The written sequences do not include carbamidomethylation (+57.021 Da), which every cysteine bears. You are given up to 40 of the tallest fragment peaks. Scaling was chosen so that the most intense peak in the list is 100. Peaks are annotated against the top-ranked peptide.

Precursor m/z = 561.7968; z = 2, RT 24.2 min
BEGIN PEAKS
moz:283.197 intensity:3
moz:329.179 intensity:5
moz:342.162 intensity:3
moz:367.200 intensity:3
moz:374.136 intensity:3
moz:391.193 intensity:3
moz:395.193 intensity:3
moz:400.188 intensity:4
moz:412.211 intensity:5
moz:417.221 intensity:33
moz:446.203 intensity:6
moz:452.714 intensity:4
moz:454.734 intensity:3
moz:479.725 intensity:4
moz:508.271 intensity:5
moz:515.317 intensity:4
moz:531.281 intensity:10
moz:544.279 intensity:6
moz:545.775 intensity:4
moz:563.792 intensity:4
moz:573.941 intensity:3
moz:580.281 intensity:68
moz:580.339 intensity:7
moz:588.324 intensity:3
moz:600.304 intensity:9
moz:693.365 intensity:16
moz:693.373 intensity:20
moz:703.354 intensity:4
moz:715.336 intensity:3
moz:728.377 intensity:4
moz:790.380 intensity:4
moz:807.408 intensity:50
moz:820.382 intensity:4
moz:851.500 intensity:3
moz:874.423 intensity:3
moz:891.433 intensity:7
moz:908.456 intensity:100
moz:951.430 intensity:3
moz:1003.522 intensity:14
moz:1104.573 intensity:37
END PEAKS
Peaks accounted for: 417.221 y3, 580.281 y4, 693.365 y5, 807.408 y6, 908.456 y7, 454.734 y7++, 400.188 y3-NH3, 790.380 y6-NH3, 891.433 y7-NH3, 1003.522 y8-H2O, 329.179 int. LTN, 391.193 int. NLY
Candidates, best first:
1) TLTNLYNQR, probability 0.99
Modified residues: none | Mass error: -3.4 ppm | Bonds covered: 5 of 8 | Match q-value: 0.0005 | Protein: site-specific DNA-methyltransferase (adenine-specific) (CCNA_00869, A0A0H3C6H9) | Residues: 931-939 | Residues whose order the peaks leave open: T1-L2, N7-R9

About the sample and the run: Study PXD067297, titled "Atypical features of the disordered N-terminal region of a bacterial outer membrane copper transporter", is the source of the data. Organism: Caulobacter vibrioides NA1000. Experimental condition: strain: NA1000; medium: PYE. The digesting enzyme was trypsin. The mass spectrometer was timsTOF Pro.